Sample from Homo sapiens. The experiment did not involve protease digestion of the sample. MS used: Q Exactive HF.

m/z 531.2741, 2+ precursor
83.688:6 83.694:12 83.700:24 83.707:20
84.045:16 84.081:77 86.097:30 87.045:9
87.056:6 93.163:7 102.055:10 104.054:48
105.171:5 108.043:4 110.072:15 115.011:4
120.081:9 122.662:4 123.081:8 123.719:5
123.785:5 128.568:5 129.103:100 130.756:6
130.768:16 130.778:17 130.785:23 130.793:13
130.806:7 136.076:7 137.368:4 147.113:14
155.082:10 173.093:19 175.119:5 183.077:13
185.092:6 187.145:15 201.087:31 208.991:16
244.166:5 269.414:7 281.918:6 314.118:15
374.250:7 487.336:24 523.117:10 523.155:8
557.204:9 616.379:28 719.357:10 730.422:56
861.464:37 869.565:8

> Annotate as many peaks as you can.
[(147.113, "y1"), (374.250, "y3"), (487.336, "y4"), (616.379, "y5"), (730.422, "y6"), (861.464, "y7"), (201.087, "b2"), (129.103, "y1-H2O"), (183.077, "b2-H2O"), (314.118, "b3-H2O"), (557.204, "b5-H2O"), (102.055, "a1"), (173.093, "a2"), (84.045, "imm. E-H2O"), (84.081, "imm. K-NH3"), (86.097, "imm. L/I"), (87.056, "imm. N"), (104.054, "imm. M")]

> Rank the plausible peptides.
EAMNEIRAK (99%)

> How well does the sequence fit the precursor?
Calculation gives m/z 531.2740, hence an error of +0.1 ppm.

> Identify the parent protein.
Sperm-associated antigen 7 (SPAG7, O75391), residues 205 to 213.